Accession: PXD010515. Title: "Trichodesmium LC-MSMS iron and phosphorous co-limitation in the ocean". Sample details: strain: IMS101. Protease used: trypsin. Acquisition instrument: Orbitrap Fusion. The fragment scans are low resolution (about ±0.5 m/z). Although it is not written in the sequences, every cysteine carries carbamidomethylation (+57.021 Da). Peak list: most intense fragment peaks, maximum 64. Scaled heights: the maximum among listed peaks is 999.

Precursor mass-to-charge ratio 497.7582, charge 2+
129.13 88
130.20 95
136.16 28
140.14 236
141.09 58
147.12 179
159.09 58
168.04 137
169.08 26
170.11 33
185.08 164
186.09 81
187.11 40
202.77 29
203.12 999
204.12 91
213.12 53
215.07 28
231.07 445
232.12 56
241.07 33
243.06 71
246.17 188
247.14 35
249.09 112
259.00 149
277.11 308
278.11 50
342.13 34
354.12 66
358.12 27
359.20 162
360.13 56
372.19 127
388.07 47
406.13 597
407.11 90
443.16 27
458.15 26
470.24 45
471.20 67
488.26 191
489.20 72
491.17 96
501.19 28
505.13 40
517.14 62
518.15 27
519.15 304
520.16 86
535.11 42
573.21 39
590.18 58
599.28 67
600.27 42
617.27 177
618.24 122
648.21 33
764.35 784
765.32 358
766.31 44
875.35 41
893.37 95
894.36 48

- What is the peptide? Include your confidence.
  #1 TEFEELVK | 0.99

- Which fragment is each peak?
  y1-H2O+ at 129.13, y1+ at 147.12, a2+ at 203.12, b2-H2O+ at 213.12, b2+ at 231.07, y2+ at 246.17, y3-NH3+ at 342.13, y3+ at 359.20, y4-H2O+ at 470.24, y4-NH3+ at 471.20, y4+ at 488.26, y5-H2O+ at 599.28, y5+ at 617.27, y6+ at 764.35, y6+ 13C at 765.32, y7-H2O+ at 875.35, y7+ at 893.37, y7+ 13C at 894.36

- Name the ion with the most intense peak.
  The identity of the m/z 203.12 peak is a2+: the first 2 residues (TE), charge 1+, minus CO.

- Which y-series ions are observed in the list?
  y1, y2, y3, y4, y5, y6 and y7.